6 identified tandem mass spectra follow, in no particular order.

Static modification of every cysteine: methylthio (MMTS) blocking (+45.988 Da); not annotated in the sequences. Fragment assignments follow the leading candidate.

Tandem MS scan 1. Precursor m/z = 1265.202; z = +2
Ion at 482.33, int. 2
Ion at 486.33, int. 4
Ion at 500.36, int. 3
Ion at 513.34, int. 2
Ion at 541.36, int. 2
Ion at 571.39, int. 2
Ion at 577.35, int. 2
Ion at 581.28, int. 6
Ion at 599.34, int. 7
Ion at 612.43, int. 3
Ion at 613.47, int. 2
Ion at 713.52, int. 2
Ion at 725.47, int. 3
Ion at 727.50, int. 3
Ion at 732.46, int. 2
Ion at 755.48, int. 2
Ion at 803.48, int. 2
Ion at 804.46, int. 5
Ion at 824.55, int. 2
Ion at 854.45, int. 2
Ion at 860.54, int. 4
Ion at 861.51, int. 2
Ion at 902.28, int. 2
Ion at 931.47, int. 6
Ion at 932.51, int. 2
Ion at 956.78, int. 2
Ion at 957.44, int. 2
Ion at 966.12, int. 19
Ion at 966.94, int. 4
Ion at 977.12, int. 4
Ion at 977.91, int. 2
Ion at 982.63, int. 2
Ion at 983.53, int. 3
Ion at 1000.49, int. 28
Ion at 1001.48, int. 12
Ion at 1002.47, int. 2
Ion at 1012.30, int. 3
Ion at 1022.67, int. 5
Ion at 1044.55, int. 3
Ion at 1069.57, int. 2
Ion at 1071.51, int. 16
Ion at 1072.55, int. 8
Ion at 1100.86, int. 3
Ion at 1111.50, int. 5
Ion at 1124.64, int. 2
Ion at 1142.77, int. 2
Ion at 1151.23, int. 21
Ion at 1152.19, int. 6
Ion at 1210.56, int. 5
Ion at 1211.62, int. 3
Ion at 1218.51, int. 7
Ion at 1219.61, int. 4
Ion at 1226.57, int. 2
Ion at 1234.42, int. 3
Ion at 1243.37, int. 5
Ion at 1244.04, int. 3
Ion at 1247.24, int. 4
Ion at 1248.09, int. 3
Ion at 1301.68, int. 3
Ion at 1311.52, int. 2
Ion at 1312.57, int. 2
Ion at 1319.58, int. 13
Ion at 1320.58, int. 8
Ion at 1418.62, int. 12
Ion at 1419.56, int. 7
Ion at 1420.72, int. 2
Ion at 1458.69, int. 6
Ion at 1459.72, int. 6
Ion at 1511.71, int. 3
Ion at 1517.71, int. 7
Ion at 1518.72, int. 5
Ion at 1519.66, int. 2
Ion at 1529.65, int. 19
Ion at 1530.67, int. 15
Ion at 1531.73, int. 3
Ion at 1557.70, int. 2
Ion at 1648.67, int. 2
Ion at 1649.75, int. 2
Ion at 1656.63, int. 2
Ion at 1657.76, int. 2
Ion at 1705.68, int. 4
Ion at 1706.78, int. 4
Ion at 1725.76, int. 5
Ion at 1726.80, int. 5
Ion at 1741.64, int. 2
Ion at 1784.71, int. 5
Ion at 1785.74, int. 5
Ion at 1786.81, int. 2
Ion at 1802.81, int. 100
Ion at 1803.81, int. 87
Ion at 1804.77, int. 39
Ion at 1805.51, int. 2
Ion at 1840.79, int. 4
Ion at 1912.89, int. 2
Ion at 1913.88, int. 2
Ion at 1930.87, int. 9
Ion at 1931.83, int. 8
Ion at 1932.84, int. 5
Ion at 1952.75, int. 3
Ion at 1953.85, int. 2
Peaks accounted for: 1802.81 = y17+ | 1803.81 = y17+ isotope | 1000.49 = y9+ | 1151.23 = y22++ | 966.12 = y18++ | 1529.65 = b15+ | 1071.51 = y10+ | 1530.67 = b15+ isotope | 1319.58 = y12+ | 1001.48 = y9+ isotope | 1418.62 = y13+ | 1930.87 = y18+ | 1931.83 = y18+ isotope | 1072.55 = y10+ isotope | 1320.58 = y12+ isotope | 1419.56 = y13+ isotope | 1218.51 = y11+ | 599.34 = b6+ | 1517.71 = y14+ | 1458.69 = b14+ | 1459.72 = b14+ isotope | 581.28 = b6-H2O+ | 804.46 = y7+ | 1725.76 = b17+ | 1111.50 = b11+ | 1726.80 = b17+ isotope | 1518.72 = y14+ isotope | 1210.56 = b12+ | 1219.61 = y11+ isotope | 1211.62 = b12+ isotope | 1012.30 = b10+ | 1301.68 = y12-H2O+ | 1511.71 = b15-H2O+ | 1648.67 = y15+ | 1311.52 = b13+ | 1312.57 = b13+ isotope | 1912.89 = y18-H2O+ | 1649.75 = y15+ isotope
Plausible peptides:
1) VETGVIKPGMVVTFAPVNLTTEVK - 0.99
Molecular formula: C115H193N27O34S | Intensity explained: 69% | Neutral mass: 2528.389 Da

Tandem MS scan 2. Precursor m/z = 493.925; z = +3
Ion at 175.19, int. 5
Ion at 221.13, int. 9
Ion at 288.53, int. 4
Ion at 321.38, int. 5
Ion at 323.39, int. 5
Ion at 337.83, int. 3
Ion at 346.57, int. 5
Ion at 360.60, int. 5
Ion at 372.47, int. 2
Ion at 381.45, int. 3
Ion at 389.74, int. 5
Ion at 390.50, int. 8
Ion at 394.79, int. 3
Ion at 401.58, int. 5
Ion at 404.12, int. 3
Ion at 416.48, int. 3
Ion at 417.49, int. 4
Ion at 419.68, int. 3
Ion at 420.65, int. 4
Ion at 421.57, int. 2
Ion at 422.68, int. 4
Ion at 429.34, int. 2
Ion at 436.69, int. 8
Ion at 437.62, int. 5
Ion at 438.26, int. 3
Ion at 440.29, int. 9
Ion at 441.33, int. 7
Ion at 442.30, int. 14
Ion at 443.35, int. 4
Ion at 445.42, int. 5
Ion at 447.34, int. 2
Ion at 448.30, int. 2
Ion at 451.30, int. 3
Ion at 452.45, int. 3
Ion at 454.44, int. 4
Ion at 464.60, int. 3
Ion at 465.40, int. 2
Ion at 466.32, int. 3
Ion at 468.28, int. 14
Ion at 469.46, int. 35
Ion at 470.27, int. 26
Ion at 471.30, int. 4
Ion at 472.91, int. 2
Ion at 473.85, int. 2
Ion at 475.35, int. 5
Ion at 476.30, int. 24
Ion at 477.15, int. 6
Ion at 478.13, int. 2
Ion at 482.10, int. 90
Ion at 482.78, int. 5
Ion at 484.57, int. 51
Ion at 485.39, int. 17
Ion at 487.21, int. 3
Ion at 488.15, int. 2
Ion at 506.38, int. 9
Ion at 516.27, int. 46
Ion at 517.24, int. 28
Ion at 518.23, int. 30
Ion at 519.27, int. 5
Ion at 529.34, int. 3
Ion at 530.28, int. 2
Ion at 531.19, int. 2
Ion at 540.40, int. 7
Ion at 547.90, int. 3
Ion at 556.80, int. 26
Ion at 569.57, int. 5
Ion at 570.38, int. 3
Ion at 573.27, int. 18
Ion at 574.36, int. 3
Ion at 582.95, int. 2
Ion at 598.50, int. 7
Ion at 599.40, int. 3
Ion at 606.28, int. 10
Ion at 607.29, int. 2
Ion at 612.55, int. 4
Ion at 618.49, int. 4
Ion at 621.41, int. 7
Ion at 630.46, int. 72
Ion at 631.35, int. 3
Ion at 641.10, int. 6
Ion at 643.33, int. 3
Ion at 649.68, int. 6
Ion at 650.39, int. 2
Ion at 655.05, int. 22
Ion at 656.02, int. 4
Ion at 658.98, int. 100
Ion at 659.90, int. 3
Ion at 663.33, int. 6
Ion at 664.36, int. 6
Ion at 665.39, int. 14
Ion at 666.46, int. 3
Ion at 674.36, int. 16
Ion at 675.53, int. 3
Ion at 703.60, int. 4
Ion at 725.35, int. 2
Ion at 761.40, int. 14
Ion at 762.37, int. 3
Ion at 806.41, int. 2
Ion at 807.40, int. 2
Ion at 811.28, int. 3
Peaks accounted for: 658.98 = y12++ | 630.46 = y11++ | 516.27 = y4+ | 556.80 = y10++ | 573.27 = y5+ | 674.36 = y6+ | 761.40 = y7+ | 606.28 = b5+ | 506.38 = y9++ | 221.13 = b2+ | 175.19 = y1+ | 574.36 = y5+ isotope | 675.53 = y6+ isotope | 762.37 = y7+ isotope | 607.29 = b5+ isotope | 806.41 = b7+
Plausible peptides:
1) YGFTHISTGDLLR - 0.99
Molecular formula: C67H102N18O20 | Intensity explained: 34% | Neutral mass: 1478.753 Da

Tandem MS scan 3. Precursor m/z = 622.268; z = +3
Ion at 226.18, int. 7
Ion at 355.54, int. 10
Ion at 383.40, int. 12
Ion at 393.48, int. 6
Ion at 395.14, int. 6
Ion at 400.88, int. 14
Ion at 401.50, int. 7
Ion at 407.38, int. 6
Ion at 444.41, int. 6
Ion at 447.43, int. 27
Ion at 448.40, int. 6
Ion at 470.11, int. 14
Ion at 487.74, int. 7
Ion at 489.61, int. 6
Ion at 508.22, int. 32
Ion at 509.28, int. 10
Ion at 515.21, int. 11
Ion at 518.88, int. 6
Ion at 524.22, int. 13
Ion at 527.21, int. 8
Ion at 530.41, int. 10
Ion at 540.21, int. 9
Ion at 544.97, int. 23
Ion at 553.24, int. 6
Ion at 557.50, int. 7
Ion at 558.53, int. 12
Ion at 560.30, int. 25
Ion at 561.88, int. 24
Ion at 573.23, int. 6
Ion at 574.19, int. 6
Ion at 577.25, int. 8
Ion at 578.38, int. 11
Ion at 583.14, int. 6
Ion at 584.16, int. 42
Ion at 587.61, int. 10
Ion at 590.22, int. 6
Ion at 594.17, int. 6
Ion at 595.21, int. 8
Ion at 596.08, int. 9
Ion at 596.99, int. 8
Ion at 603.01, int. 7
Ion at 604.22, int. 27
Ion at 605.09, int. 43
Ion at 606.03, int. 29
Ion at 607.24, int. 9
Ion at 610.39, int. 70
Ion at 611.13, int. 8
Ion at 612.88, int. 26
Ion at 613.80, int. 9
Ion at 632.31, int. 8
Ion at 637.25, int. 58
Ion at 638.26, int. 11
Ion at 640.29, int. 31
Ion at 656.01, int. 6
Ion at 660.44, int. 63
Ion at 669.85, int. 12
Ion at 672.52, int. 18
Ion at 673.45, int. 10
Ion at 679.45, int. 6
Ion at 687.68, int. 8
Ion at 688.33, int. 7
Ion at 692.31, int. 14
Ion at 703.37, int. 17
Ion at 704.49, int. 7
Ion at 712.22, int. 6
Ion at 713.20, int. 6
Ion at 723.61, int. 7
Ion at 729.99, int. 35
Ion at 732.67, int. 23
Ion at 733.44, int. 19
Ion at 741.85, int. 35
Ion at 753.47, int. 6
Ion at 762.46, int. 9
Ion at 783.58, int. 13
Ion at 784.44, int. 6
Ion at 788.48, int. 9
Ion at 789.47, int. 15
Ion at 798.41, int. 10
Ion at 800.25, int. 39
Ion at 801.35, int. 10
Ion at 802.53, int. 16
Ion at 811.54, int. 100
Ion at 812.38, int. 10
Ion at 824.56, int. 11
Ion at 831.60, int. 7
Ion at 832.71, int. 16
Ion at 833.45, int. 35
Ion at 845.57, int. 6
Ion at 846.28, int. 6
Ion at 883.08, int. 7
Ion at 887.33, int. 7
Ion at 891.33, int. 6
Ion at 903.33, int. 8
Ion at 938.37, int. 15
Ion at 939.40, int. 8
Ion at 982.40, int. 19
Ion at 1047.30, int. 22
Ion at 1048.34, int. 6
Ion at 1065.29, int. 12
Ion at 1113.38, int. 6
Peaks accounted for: 637.25 = y5+ | 800.25 = y6+ | 741.85 = y13++ | 508.22 = y4+ | 544.97 = y9++ | 400.88 = y6++ | 1065.29 = b11+ | 383.40 = b4+ | 669.85 = y11++ | 638.26 = y5+ isotope | 798.41 = y14++ | 801.35 = y6+ isotope | 527.21 = b6+ | 595.21 = y10++ | 887.33 = y7+ | 487.74 = y8++ | 713.20 = y12++ | 891.33 = b9+ | 679.45 = b13++
Plausible peptides:
1) VGLIGSCTNSSYEDM[+15.9949]AR - 0.99
Molecular formula: C74H121N21O29S3 | Intensity explained: 21% | Neutral mass: 1863.782 Da

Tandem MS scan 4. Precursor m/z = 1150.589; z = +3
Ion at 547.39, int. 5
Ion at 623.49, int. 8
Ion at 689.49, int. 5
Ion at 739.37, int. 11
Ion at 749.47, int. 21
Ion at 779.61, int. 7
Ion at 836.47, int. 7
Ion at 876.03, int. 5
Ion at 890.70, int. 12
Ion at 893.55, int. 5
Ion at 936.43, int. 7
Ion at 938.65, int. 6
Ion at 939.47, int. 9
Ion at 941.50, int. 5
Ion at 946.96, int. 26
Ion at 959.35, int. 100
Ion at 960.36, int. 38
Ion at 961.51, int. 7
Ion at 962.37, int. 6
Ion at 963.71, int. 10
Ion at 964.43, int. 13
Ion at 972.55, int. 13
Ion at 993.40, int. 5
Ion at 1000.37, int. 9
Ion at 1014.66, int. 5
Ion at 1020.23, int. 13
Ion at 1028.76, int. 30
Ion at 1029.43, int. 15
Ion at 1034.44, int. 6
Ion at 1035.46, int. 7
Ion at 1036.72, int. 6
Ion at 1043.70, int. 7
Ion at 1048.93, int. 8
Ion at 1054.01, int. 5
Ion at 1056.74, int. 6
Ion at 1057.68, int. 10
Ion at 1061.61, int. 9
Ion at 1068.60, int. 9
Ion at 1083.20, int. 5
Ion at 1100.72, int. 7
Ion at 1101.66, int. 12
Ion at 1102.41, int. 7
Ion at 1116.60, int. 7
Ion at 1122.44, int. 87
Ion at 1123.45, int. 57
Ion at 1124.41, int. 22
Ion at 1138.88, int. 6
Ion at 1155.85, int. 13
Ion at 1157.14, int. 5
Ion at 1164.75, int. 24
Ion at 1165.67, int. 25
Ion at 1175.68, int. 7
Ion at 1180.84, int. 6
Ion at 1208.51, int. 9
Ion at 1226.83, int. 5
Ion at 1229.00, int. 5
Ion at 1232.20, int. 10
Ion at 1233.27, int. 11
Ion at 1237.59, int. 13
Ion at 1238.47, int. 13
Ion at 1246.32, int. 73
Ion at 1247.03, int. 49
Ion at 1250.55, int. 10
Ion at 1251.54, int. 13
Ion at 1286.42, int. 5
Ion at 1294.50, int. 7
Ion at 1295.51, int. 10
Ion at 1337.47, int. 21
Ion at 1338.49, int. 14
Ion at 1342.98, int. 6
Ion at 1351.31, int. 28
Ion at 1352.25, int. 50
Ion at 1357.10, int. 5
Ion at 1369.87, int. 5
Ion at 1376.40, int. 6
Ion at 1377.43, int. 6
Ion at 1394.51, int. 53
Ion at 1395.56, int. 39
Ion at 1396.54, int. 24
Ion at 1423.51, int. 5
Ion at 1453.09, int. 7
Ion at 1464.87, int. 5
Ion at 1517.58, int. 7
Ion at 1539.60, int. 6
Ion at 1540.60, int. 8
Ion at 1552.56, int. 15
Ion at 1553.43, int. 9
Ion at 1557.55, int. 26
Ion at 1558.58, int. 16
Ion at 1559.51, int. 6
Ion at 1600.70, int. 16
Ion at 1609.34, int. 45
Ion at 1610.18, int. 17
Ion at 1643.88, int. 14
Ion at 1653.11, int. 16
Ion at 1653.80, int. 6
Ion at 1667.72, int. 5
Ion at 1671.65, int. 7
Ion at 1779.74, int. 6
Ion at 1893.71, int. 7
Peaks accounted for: 959.35 = y9+ | 1122.44 = y10+ | 1246.32 = b22++ | 1123.45 = y10+ isotope | 1394.51 = y13+ | 1395.56 = y13+ isotope | 960.36 = y9+ isotope | 1028.76 = b18++ | 1351.31 = b24++ | 1557.55 = y14+ | 946.96 = b17++ | 1164.75 = b21++ | 1337.47 = y12+ | 1558.58 = y14+ isotope | 1552.56 = b28++ | 1338.49 = y12+ isotope | 1237.59 = b22-NH3++ or b22-H2O++ | 890.70 = b16++ | 739.37 = b7+ | 1250.55 = y11+ | 1208.51 = y21++ | 1540.60 = y14-NH3+ | 1453.09 = y26-H2O++ | 1539.60 = y14-H2O+ | 1034.44 = b10+ | 1779.74 = b16+ | 1423.51 = b13+
Plausible peptides:
1) AAIRDPDPVVFLENELLYGSQYPISDEALSK - 0.99
Molecular formula: C156H241N37O51 | Intensity explained: 49% | Neutral mass: 3448.745 Da

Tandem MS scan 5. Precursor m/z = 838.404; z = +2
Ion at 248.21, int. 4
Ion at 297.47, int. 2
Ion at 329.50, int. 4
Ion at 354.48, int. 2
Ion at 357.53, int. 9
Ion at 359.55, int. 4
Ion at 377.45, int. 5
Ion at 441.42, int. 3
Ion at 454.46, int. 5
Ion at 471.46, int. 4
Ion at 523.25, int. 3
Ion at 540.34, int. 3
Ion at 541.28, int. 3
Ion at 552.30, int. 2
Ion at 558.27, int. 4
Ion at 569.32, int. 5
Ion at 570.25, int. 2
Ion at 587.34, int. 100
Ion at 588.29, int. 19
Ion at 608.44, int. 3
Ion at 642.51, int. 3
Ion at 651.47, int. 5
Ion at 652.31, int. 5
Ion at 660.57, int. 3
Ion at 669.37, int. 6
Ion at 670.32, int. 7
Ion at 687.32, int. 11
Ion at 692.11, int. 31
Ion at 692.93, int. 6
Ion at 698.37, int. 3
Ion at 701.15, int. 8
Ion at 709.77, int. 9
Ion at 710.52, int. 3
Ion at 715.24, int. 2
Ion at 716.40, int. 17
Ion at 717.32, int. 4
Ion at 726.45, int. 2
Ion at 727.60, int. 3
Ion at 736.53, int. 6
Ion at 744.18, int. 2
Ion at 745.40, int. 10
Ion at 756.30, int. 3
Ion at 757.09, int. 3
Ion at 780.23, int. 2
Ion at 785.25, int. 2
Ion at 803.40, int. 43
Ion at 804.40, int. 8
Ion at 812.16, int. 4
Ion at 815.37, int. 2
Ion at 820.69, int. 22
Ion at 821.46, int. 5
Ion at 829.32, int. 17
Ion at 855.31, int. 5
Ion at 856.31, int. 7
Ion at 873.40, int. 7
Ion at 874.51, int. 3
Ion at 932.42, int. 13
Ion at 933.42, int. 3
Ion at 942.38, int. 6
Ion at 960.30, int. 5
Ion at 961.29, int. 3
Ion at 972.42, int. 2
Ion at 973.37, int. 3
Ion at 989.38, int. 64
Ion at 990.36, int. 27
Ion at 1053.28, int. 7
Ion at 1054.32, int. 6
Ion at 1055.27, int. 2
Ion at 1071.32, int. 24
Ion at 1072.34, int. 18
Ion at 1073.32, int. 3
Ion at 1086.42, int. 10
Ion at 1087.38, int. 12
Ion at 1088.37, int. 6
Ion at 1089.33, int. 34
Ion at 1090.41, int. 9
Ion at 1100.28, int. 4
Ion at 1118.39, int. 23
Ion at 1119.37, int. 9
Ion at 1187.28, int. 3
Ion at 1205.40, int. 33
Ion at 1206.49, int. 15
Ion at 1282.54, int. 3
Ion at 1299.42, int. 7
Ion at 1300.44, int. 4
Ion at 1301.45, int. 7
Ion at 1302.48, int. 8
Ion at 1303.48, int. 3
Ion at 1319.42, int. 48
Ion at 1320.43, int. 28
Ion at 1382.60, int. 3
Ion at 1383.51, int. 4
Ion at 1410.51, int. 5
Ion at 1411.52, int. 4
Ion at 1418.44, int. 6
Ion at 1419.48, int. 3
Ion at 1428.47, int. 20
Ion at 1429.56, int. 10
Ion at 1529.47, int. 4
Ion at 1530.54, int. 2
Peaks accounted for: 587.34 = y5+ | 989.38 = y9+ | 1319.42 = y12+ | 803.40 = y7+ | 1089.33 = b11+ | 1205.40 = y11+ | 1320.43 = y12+ isotope | 990.36 = y9+ isotope | 1071.32 = b11-H2O+ | 1118.39 = y10+ | 1428.47 = b14+ | 588.29 = y5+ isotope | 716.40 = y6+ | 829.32 = precursor-H2O++ | 1206.49 = y11+ isotope | 932.42 = y8+ | 687.32 = b7+ | 1429.56 = b14+ isotope | 745.40 = y14++ | 709.77 = y13++ | 1090.41 = b11+ isotope | 1119.37 = y10+ isotope | 804.40 = y7+ isotope | 1302.48 = y12-NH3+ | 1299.42 = b13+ | 670.32 = b7-NH3+ | 856.31 = b9-NH3+ | 873.40 = b9+ | 1301.45 = y12-H2O+ | 669.37 = b7-H2O+ | 1418.44 = y13+ | 942.38 = b10-H2O+ | 855.31 = b9-H2O+ | 569.32 = y5-H2O+ | 960.30 = b10+ | 1410.51 = b14-H2O+ | 1300.44 = b13+ isotope | 248.21 = y2+ | 1529.47 = b15+ | 558.27 = b6+ | 717.32 = y6+ isotope | 933.42 = y8+ isotope | 874.51 = b9+ isotope | 1303.48 = y12-NH3+ isotope | 541.28 = b6-NH3+ | 698.37 = y6-H2O+ | 961.29 = b10+ isotope | 1419.48 = y13+ isotope | 1282.54 = b13-NH3+ | 785.25 = y7-H2O+ | 744.18 = b8+ | 1530.54 = b15+ isotope | 972.42 = y9-NH3+
Plausible peptides:
1) VSAVNSEGESEPLETK - 0.99
Molecular formula: C69H114N18O30 | Intensity explained: 74% | Neutral mass: 1674.793 Da

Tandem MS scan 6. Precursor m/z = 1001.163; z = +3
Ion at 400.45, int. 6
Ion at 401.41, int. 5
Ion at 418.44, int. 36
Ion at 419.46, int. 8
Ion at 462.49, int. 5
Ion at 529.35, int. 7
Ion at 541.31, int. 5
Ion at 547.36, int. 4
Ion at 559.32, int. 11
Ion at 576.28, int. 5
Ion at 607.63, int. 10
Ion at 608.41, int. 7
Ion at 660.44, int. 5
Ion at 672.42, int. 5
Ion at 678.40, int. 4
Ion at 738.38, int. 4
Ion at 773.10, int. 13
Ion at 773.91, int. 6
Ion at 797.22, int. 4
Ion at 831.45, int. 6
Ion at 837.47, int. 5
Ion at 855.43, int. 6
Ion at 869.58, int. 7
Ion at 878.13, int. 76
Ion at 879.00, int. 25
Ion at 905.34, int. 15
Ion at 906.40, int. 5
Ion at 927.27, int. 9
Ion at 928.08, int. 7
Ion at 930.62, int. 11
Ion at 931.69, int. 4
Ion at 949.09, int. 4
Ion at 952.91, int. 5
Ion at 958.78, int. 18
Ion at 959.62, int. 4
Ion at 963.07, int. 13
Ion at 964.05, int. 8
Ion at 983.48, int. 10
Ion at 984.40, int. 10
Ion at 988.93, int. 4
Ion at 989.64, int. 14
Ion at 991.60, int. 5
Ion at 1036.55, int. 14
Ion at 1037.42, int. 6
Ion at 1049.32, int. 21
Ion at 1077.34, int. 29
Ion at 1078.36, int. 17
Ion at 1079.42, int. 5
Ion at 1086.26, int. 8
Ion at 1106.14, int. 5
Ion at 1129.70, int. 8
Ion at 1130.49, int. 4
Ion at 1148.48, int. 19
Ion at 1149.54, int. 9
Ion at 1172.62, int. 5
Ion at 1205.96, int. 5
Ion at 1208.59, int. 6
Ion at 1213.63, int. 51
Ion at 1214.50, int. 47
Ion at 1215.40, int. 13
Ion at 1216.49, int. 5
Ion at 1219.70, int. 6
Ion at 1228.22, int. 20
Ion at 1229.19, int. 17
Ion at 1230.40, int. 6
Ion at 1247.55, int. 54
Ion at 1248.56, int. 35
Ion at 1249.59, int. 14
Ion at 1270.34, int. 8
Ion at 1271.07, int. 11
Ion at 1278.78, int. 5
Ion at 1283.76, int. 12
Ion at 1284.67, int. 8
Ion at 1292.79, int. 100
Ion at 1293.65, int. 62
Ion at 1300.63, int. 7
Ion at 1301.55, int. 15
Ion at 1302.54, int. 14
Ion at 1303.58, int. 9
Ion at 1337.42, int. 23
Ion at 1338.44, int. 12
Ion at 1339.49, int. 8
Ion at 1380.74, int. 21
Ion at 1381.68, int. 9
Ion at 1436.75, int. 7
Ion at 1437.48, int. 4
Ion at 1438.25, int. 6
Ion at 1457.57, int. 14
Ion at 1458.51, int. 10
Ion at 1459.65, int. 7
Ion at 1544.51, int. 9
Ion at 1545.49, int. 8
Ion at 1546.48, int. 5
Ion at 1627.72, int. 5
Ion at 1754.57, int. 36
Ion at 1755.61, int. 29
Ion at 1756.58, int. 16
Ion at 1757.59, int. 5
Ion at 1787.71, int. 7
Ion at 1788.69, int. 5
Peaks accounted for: 1292.79 = b24++ | 878.13 = y16++ | 1247.55 = b12+ | 1213.63 = y23++ | 1754.57 = y16+ | 1248.56 = b12+ isotope | 1077.34 = y10+ | 1755.61 = y16+ isotope | 1049.32 = b20++ | 1380.74 = y26++ | 1228.22 = b23++ | 1148.48 = b11+ | 1078.36 = y10+ isotope | 905.34 = y8+ | 1457.57 = y13+ | 1036.55 = y19++ | 773.10 = b15++ or y14++ | 963.07 = b18++ | 1283.76 = b24-H2O++ | 1271.07 = y24++ | 1458.51 = y13+ isotope | 607.63 = y11++ | 927.27 = y17++ | 1544.51 = y14+ | 1149.54 = b11+ isotope | 1545.49 = y14+ isotope | 1787.71 = b17+ | 831.45 = b8+ | 576.28 = b5+ | 1106.14 = b21++ | 991.60 = b19++ | 1788.69 = b17+ isotope | 906.40 = y8+ isotope
Plausible peptides:
1) KIGYNPASVAFVPISGWHGDNMLEPSSK - 0.99
Molecular formula: C136H205N35O40S | Intensity explained: 51% | Neutral mass: 3000.467 Da

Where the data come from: Sample: Bemisia tabaci. The sample: material: whole adult insects; medium: cotton seedlings. Cleaved with trypsin. Mass spectrometer used: LTQ Orbitrap Velos. Fragment m/z values are accurate only to about 0.5.